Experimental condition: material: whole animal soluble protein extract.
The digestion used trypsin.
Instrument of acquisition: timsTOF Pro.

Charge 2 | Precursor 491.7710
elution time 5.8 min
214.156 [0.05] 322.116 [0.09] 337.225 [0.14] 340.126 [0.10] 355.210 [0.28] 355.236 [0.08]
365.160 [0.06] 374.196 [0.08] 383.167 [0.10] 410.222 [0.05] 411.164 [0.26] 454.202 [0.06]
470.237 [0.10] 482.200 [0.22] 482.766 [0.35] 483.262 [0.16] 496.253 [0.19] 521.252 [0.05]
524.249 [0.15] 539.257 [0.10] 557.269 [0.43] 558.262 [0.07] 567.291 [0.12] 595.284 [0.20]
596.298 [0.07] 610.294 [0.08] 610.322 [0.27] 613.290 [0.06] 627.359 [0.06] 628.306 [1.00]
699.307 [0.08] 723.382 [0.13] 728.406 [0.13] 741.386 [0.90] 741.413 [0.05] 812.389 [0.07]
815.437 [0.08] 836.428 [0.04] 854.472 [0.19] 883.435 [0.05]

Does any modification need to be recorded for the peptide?
No.

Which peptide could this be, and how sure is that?
QLLASDHAK
P(correct): 99%

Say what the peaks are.
y6 628.306, y7 741.386, y5 557.269, precursor-H2O^2 482.766, y3 355.210, b6-H2O 610.322, ASDH internal 411.164, y8 854.472, precursor-NH3^2 483.262, b3-H2O 337.225, y7-H2O 723.382, SDH internal 340.126, y5-H2O 539.257, y4 470.237, SDH-H2O internal 322.116, y6-H2O 610.294, b7-H2O^2 374.196, b3 355.236, a2 214.156, b8 836.428

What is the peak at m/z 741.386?
That's y7 at m/z 741.386, in other words the last 7 residues (LASDHAK), charge 1+.